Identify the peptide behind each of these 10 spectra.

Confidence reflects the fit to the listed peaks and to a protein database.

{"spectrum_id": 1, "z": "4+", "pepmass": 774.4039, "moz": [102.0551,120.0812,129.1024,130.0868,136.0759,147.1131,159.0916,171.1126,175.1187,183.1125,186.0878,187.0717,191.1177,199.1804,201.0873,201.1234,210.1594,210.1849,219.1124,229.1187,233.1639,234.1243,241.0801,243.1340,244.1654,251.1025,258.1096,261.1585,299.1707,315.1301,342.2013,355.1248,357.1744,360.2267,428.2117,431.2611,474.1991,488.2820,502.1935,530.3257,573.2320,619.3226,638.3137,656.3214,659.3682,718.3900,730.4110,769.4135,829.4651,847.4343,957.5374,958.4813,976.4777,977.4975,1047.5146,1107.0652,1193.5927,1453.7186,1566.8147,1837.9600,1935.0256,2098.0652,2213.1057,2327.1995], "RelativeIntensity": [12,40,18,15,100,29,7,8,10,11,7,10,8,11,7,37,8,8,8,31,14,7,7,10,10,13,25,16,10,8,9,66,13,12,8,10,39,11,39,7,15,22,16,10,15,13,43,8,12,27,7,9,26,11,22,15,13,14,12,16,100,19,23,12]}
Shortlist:
1. EVLENALIDYPGTLLFVSHDRYFINR, probability 0.90
Formula: C143H216N36O41
Calculated mass: 3093.5924 Da
Intensity explained: 44%
Protein's organism: Bacillus subtilis
Order not shown by the fragments: E1-V2, E4-A6, G12-L14, F16-N25
Identified fragments: 102.0551 is a1 | 120.0812 is F immonium | 136.0759 is Y immonium | 175.1187 is y1 | 201.1234 is a2 | 229.1187 is b2 | 299.1707 is internal NAL | 315.1301 is internal ENA | 342.2013 is b3 | 357.1744 is internal LEN | 360.2267 is internal LFV | 428.2117 is internal LENA | 638.3137 is b6-H2O | 656.3214 is b6 | 769.4135 is b7 | 1107.0652 is y18++ | 1453.7186 is y11 | 1566.8147 is y12 | 1837.9600 is y15 | 1935.0256 is y16 | 2098.0652 is y17 | 2213.1057 is y18

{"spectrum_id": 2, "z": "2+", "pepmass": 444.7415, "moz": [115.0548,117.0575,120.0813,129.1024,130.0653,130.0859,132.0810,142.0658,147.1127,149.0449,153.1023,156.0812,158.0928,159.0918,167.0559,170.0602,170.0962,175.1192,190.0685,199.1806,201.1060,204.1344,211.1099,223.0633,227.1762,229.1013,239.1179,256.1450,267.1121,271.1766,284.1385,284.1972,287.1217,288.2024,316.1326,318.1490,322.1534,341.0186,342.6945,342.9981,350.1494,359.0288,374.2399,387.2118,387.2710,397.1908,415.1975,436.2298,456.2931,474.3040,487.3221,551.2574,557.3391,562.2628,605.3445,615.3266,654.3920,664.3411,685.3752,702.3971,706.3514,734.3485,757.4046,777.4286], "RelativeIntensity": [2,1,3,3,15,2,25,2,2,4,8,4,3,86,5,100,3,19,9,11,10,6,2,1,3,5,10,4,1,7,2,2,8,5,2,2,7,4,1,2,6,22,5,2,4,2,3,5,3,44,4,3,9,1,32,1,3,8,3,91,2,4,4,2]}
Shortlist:
1. WPMSVLR, probability 0.99
Formula: C41H65N11O9S
Calculated mass: 887.4687 Da
Intensity explained: 50%
Protein's organism: Bacillus subtilis
Order not shown by the fragments: none
Identified fragments: 158.0928 is y1-NH3 | 159.0918 is W immonium | 175.1192 is y1 | 201.1060 is internal PM-CO | 229.1013 is internal PM | 256.1450 is a2 | 271.1766 is y2-NH3 | 284.1385 is b2 | 288.2024 is y2 | 316.1326 is internal PMS | 318.1490 is internal MSV | 342.6945 is y6-H2O++ | 387.2710 is y3 | 436.2298 is p-NH3++ | 456.2931 is y4-H2O | 474.3040 is y4 | 605.3445 is y5 | 685.3752 is y6-NH3 | 702.3971 is y6

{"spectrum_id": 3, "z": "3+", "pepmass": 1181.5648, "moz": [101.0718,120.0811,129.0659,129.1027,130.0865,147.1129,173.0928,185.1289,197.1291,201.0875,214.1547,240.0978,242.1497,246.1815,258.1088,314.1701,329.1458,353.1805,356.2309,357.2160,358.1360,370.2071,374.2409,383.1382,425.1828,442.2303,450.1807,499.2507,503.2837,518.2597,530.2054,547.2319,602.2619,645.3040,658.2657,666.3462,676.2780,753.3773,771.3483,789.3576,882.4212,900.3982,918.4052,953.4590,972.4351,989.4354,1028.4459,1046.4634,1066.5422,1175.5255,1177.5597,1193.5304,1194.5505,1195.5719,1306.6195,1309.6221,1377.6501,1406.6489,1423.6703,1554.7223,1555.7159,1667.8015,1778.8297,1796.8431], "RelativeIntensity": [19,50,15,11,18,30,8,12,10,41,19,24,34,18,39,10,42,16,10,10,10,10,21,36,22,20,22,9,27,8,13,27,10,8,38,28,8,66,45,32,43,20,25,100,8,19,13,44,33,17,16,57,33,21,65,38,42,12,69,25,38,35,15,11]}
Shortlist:
1. EPC[+71.0371]FQLEAGFIAEQIQLMNDQIAESYEQVK, probability 0.90
Protein's organism: Bacillus subtilis
Identified fragments: 101.0718 is Q immonium | 120.0811 is F immonium | 129.0659 is internal AG | 129.1027 is y1-H2O | 130.0865 is y1-NH3 | 147.1129 is y1 | 173.0928 is internal EA-CO | 185.1289 is internal IA | 201.0875 is internal EA | 214.1547 is internal QL-CO | 240.0978 is internal EQ-H2O | 242.1497 is internal QL | 246.1815 is y2 | 258.1088 is internal EQ | 314.1701 is internal LEA | 329.1458 is internal AEQ | 356.2309 is y3-H2O | 357.2160 is y3-NH3 | 358.1360 is internal NDQ | 370.2071 is internal QIQ | 374.2409 is y3 | 383.1382 is b3-H2O | 442.2303 is internal QLEA | 450.1807 is internal C[+71.0371]FQ | 499.2507 is internal EQIQ | 503.2837 is y4 | 518.2597 is internal FQLE | 530.2054 is b4-H2O | 547.2319 is internal PC[+71.0371]FQ | 658.2657 is b5-H2O | 666.3462 is y5 | 676.2780 is b5 | 753.3773 is y6 | 771.3483 is b6-H2O | 789.3576 is b6 | 882.4212 is y7 | 900.3982 is b7-H2O | 918.4052 is b7 | 953.4590 is y8 | 989.4354 is b8 | 1028.4459 is b9-H2O | 1046.4634 is b9 | 1066.5422 is y9 | 1175.5255 is b10-H2O | 1193.5304 is b10 | 1306.6195 is b11 | 1309.6221 is y11 | 1377.6501 is b12 | 1406.6489 is y12-NH3 | 1423.6703 is y12 | 1554.7223 is y13 | 1555.7159 is y13 isotope | 1667.8015 is y14 | 1778.8297 is y15-NH3

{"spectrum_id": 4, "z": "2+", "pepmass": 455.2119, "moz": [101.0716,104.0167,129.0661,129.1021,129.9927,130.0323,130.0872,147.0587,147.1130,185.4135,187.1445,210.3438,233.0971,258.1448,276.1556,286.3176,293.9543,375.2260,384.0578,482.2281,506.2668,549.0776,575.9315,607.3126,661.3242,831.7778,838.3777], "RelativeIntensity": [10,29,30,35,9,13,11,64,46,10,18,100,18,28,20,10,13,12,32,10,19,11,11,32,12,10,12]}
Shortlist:
1. AGC[+71.0371]TMVEK, probability 0.90
Protein's organism: Bacillus subtilis
Identified fragments: 101.0716 is a2 | 129.0661 is b2 | 129.1021 is y1-H2O | 130.0872 is y1-NH3 | 147.1130 is y1 | 258.1448 is y2-H2O | 276.1556 is y2 | 375.2260 is y3 | 506.2668 is y4 | 607.3126 is y5 | 838.3777 is y7

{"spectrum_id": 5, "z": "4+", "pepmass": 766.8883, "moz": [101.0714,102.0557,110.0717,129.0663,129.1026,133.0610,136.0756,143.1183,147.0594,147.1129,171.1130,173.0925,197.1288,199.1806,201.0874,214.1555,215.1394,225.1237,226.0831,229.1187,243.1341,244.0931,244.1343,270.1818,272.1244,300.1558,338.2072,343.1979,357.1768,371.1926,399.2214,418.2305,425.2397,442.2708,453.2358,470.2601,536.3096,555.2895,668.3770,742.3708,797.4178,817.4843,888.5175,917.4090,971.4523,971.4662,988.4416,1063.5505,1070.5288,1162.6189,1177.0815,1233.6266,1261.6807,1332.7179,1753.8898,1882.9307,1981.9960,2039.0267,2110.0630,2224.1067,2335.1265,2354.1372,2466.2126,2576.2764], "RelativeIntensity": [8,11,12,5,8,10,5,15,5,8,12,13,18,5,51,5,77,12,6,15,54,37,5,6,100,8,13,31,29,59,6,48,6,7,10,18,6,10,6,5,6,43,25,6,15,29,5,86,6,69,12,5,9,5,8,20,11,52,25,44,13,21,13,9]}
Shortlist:
1. ELLDQLENAGVEIRGDELVC[+71.0371]ELHPSSK, probability 0.90
Protein's organism: Bacillus subtilis
Identified fragments: 101.0714 is Q immonium | 102.0557 is a1 | 110.0717 is H immonium | 129.1026 is y1-H2O | 147.1129 is y1 | 215.1394 is a2 | 225.1237 is b2-H2O | 243.1341 is b2 | 272.1244 is internal PSS | 338.2072 is b3-H2O | 357.1768 is internal LDQ | 371.1926 is internal QLE | 399.2214 is internal GVEI | 418.2305 is y4 | 453.2358 is b4-H2O | 470.2601 is internal LLDQ | 555.2895 is y5 | 668.3770 is y6 | 797.4178 is y7 | 971.4662 is y8 | 1070.5288 is y9 | 1177.0815 is y21++ | 1233.6266 is y22++ | 1753.8898 is y15 | 1882.9307 is y16 | 1981.9960 is y17 | 2039.0267 is y18 | 2110.0630 is y19 | 2224.1067 is y20 | 2335.1265 is y21-H2O | 2466.2126 is y22 | 2576.2764 is y23-H2O

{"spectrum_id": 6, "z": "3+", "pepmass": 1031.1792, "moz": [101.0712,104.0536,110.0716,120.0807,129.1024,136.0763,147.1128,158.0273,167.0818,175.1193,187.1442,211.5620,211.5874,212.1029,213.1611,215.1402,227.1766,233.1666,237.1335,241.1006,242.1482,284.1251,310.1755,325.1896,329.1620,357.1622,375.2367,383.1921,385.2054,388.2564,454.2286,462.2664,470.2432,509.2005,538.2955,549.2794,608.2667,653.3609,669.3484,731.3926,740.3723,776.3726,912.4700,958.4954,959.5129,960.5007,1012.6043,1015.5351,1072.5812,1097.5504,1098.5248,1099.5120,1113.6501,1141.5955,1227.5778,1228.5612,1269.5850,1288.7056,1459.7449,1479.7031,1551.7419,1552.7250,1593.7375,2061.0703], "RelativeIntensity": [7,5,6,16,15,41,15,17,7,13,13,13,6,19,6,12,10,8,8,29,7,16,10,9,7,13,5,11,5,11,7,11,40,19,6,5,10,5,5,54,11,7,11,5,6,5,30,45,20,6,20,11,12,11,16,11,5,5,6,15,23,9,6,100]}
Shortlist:
1. LQDDQVTEVILATNPNIEGEATAMYISR, probability 0.90
Formula: C132H215N35O48S
Calculated mass: 3090.5179 Da
Intensity explained: 20%
Protein's organism: Bacillus subtilis
Order not shown by the fragments: L1-Q2, D3-I10, L11-N14, P15-I17, G19-E20, A21-T22, I26-S27
Identified fragments: 101.0712 is Q immonium | 104.0536 is M immonium | 136.0763 is Y immonium | 175.1193 is y1 | 242.1482 is b2 | 375.2367 is y3 | 538.2955 is y4 | 669.3484 is y5 | 740.3723 is y6 | 776.3726 is y14++ | 912.4700 is y8 | 1098.5248 is y10 | 1141.5955 is b10 | 1227.5778 is y11 | 1551.7419 is y14

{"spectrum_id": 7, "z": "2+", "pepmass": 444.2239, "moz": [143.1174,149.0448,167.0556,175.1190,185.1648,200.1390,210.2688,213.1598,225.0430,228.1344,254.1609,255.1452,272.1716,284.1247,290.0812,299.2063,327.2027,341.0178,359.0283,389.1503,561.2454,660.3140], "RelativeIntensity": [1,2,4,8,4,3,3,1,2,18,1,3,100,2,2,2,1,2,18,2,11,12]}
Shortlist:
1. GGIVC[+71.0371]DPR, probability 0.90
Protein's organism: Bacillus subtilis
Identified fragments: 175.1190 is y1 | 185.1648 is internal IV-CO | 200.1390 is a3 | 213.1598 is internal IV | 228.1344 is b3 | 254.1609 is y2-H2O | 255.1452 is y2-NH3 | 272.1716 is y2 | 290.0812 is internal C[+71.0371]D | 299.2063 is a4 | 327.2027 is b4 | 389.1503 is internal VC[+71.0371]D | 561.2454 is y4 | 660.3140 is y5

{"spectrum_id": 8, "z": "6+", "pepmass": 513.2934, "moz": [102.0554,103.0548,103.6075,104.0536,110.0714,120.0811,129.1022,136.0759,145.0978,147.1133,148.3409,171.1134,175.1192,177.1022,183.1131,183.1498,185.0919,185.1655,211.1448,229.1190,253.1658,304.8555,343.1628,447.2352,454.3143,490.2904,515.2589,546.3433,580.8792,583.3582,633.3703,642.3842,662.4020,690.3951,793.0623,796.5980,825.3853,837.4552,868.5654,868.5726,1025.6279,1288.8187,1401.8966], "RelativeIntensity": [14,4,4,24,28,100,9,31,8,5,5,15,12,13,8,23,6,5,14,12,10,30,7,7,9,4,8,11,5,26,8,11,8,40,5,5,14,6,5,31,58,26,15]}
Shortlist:
1. IRLYSGFDPTADSLHIGHLLPILTLRR, probability 0.90
Formula: C141H228N40O37
Calculated mass: 3073.7189 Da
Intensity explained: 57%
Protein's organism: Bacillus subtilis
Order not shown by the fragments: I1-Y4, D8-T10, A11-H15, G17-L20, P21-R26
Identified fragments: 110.0714 is H immonium | 120.0811 is F immonium | 136.0759 is Y immonium | 171.1134 is internal IG | 175.1192 is y1 | 183.1498 is internal LP-CO | 211.1448 is internal LP | 253.1658 is b2-NH3 | 546.3433 is b4 | 633.3703 is b5 | 642.3842 is y17+++ | 662.4020 is a6 | 690.3951 is b6 | 837.4552 is b7 | 868.5726 is y7 | 1288.8187 is y11 | 1401.8966 is y12

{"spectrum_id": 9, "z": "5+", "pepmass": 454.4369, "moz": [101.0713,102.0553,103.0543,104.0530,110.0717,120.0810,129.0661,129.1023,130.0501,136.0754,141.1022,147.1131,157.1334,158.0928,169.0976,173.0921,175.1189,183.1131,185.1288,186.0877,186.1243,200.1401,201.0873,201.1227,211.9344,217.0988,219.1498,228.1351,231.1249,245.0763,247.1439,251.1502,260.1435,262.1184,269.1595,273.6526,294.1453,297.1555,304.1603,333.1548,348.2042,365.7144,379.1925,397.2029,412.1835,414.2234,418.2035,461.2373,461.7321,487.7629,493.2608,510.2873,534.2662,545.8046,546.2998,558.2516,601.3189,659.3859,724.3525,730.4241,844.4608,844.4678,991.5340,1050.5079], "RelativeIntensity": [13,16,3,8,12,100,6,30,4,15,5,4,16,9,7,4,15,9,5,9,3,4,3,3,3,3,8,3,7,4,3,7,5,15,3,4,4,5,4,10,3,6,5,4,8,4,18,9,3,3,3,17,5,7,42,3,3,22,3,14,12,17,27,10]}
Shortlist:
1. MKHLPAQDEQVFNAIKNER, probability 0.99
Formula: C98H158N30O30S
Calculated mass: 2267.1481 Da
Intensity explained: 79%
Protein's organism: Bacillus subtilis
Order not shown by the fragments: M1-K2, P5-D8
Identified fragments: 101.0713 is Q immonium | 102.0553 is E immonium | 104.0530 is M immonium | 110.0717 is H immonium | 120.0810 is F immonium | 141.1022 is internal PA-CO | 157.1334 is internal AI-CO | 158.0928 is y1-NH3 | 169.0976 is internal PA | 175.1189 is y1 | 185.1288 is internal AI | 186.0877 is internal NA | 200.1401 is internal QV-CO | 219.1498 is internal VF-CO | 228.1351 is internal QV | 245.0763 is internal DE | 247.1439 is internal VF | 251.1502 is internal HL | 260.1435 is b2 | 262.1184 is internal FN | 273.6526 is y4++ | 297.1555 is internal PAQ | 304.1603 is y2 | 333.1548 is internal FNA | 348.2042 is internal HLP | 365.7144 is y6++ | 379.1925 is b3-H2O | 397.2029 is b3 | 412.1835 is internal PAQD | 414.2234 is y7-NH3++ | 418.2035 is y3 | 461.2373 is b8++ | 487.7629 is y8-NH3++ | 493.2608 is b4-NH3 | 510.2873 is b4 | 545.8046 is y9++ | 546.2998 is y4 | 601.3189 is y10-NH3++ | 659.3859 is y5 | 730.4241 is y6 | 844.4608 is y7 | 991.5340 is y8 | 1050.5079 is b9

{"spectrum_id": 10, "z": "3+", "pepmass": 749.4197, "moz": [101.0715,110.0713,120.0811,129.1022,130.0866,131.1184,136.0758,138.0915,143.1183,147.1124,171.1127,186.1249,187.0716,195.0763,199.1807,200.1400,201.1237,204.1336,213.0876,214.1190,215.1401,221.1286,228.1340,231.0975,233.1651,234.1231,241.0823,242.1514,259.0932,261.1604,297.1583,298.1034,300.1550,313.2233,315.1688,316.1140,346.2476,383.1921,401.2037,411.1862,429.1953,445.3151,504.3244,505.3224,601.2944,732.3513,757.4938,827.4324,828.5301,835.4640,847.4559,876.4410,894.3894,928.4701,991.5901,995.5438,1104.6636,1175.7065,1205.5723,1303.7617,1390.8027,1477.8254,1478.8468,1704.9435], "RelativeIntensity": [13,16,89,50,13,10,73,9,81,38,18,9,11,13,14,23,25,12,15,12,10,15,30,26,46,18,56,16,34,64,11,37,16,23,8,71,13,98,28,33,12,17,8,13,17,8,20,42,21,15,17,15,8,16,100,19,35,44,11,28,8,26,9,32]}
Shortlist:
1. EEGILGGISSGAAIYAALQVAKK, probability 0.99
Formula: C100H168N26O32
Calculated mass: 2245.2318 Da
Intensity explained: 60%
Protein's organism: Bacillus subtilis
Order not shown by the fragments: G6-I8, G11-A12, A17-Q19, A21-K22
Identified fragments: 101.0715 is Q immonium | 129.1022 is y1-H2O | 130.0866 is y1-NH3 | 136.0758 is Y immonium | 143.1183 is internal GI-CO | 147.1124 is y1 | 171.1127 is internal GI | 187.0716 is internal EG | 200.1400 is internal AK | 201.1237 is internal IS | 228.1340 is internal QV | 231.0975 is a2 | 241.0823 is b2-H2O | 242.1514 is internal LQ | 259.0932 is b2 | 298.1034 is b3-H2O | 300.1550 is internal EGI | 316.1140 is b3 | 346.2476 is y3 | 401.2037 is a4 | 411.1862 is b4-H2O | 429.1953 is b4 | 445.3151 is y4 | 757.4938 is y7 | 828.5301 is y8 | 991.5901 is y9 | 1104.6636 is y10 | 1175.7065 is y11 | 1303.7617 is y13 | 1390.8027 is y14 | 1477.8254 is y15 | 1704.9435 is y18

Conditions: Sample source (organism): Bacillus subtilis subsp. subtilis str. 168. Cleavage enzyme: trypsin. Instrument: Q Exactive.